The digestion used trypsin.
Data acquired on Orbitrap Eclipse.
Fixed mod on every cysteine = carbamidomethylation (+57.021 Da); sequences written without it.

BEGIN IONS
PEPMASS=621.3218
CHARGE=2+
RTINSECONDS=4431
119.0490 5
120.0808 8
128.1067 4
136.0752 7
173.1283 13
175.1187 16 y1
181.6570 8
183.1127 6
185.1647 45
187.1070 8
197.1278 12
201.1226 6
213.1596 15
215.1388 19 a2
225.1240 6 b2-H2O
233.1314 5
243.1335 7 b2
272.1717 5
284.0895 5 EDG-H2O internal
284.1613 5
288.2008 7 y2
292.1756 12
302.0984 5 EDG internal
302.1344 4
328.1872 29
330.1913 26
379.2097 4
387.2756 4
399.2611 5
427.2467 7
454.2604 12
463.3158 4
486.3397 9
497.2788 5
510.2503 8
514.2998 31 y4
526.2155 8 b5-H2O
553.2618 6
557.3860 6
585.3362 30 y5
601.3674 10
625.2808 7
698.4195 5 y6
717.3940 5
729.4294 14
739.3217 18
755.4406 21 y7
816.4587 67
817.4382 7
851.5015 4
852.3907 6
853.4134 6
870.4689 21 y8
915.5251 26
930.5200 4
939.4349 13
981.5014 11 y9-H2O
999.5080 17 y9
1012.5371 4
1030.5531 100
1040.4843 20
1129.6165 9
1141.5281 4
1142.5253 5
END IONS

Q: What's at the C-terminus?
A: Residue: arginine (R).

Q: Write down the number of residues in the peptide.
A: The peptide is 11 residues long.

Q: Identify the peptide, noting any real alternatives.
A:
#1 ELEDGLAPELR, 0.99
Likely also present: LVDVSQDVIVR, charge 2, m/z 621.86; its peaks: 213.1596 = b2, 328.1872 = b3, 486.3397 = y4, 601.3674 = y5, 729.4294 = y6, 816.4587 = y7, 915.5251 = y8, 1030.5531 = y9, 1129.6165 = y10